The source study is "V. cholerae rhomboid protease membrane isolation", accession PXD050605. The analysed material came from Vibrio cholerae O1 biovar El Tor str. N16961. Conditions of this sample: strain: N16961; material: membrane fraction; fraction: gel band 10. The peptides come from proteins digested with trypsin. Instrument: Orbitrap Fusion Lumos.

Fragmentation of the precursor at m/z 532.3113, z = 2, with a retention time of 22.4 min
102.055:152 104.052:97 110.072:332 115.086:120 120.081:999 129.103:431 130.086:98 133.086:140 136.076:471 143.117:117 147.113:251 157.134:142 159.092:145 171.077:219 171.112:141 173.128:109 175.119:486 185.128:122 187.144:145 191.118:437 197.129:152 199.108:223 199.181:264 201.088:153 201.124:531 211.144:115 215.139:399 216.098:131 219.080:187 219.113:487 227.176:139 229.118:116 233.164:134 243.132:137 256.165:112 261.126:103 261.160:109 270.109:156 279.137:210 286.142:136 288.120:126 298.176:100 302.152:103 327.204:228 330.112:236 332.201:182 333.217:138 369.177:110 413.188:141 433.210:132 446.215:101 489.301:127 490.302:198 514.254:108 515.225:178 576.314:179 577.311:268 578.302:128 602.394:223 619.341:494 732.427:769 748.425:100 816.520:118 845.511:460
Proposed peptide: AFILELTTR
Est. probability: 99%
Elemental formula: C49H82N12O14 | Calculated monoisotopic mass: 1062.6073 Da | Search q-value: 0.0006 | Protein match: PNPLA domain-containing protein (VC_2009, Q9KQI9) | Protein positions: 86-94 | Species: Vibrio cholerae | Measured neutral mass: 1062.608 Da
Peaks accounted for:
y1 175.12
y4 490.30
y5 619.34
y6 732.43
y7 845.51
b2 219.11
b3 332.20
a2 191.12
imm(E) 102.06
imm(F) 120.08